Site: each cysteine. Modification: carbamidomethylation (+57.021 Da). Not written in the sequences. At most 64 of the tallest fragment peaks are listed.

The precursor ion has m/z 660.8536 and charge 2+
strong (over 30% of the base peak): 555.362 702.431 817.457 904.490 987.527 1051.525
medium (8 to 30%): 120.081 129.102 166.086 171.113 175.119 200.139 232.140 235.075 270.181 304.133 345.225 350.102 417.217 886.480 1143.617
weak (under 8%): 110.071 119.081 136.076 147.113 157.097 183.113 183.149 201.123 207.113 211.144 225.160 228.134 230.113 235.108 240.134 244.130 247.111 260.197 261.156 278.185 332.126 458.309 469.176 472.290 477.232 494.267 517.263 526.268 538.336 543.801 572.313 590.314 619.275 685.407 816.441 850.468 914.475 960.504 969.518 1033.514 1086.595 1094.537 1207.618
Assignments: 904.490 (y8), 702.431 (y6), 555.362 (y5), 987.527 (y9-CH4SO), 817.457 (y7), 1051.525 (y9), 129.102 (int GV-CO), 270.181 (b3), 120.081 (imm F), 232.140 (y2), 345.225 (y3), 171.113 (b2), 175.119 (y1), 235.075 (int M(ox)S), 886.480 (y8-H2O), 350.102 (int M(ox)SD), 1143.617 (y11-CH4SO), 304.133 (int GVM(ox)), 417.217 (b4), 1207.618 (y11), 157.097 (int GV), 494.267 (y9-CH4SO++), 458.309 (y4), 538.336 (y5-NH3), 247.111 (int VM(ox)), 517.263 (y9-H2O++), 1033.514 (y9-H2O), 1086.595 (y10-CH4SO), 526.268 (y9++), 183.149 (int PI-CO), 619.275 (b6), 211.144 (int PI), 685.407 (y6-NH3)
Interpretation: LGVM(ox)SDFPILGR
Probability correct: 0.99
Chemical formula: C59H97N15O17S
Monoisotopic mass: 1319.6908 Da
Precursor neutral mass: 1319.693 Da
Order taken from the database: none

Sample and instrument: Sample source (organism): Borreliella burgdorferi. Conditions of this sample: run type: fraction series; strain: B31-5A4; extract: total proteome, high pH reversed-phase fractionation; fraction: fraction 11.